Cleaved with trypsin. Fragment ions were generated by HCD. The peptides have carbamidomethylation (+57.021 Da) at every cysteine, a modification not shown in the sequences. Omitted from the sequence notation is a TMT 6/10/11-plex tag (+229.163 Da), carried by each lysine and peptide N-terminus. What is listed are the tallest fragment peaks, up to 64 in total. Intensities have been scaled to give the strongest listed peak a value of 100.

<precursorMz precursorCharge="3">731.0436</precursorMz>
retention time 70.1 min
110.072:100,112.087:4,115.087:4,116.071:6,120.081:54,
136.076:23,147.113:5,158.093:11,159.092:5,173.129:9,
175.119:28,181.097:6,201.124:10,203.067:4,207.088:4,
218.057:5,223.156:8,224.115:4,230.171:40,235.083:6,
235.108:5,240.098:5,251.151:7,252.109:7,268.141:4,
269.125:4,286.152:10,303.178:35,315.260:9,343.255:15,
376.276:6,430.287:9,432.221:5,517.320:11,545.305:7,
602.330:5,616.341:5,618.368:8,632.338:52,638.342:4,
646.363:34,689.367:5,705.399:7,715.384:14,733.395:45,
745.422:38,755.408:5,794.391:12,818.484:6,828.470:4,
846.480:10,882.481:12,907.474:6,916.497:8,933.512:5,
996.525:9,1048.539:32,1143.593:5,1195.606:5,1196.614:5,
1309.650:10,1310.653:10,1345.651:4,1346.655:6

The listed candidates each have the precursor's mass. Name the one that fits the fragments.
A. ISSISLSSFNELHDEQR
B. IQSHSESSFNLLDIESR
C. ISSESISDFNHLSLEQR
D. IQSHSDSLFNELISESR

Answer: C

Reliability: confident, 99%
Fragment annotation: imm H = 110.072, imm R-NH3 = 112.087, imm F = 120.081, y1-NH3 = 158.093, internal SI-CO = 173.129, y1 = 175.119, internal SI = 201.124, internal SD = 203.067, internal HL-CO = 223.156, internal NH-CO = 224.115, whole tag = 230.171, internal HL = 251.151, internal NH = 252.109, y2-NH3 = 286.152, y2 = 303.178, a1 = 315.260, b1 = 343.255, b2 = 430.287, y3 = 432.221, b3 = 517.320, y4 = 545.305, a4 = 618.368, y5 = 632.338, b4 = 646.363, a5 = 705.399, b5-H2O = 715.384, b5 = 733.395, y6 = 745.422, a6 = 818.484, b6-H2O = 828.470, b6 = 846.480, y7 = 882.481, b7 = 933.512, y8 = 996.525, b8 = 1048.539, y9 = 1143.593, b9 = 1195.606, b9 M+1 = 1196.614, b10 = 1309.650, b10 M+1 = 1310.653, y11 = 1345.651, y11 M+1 = 1346.655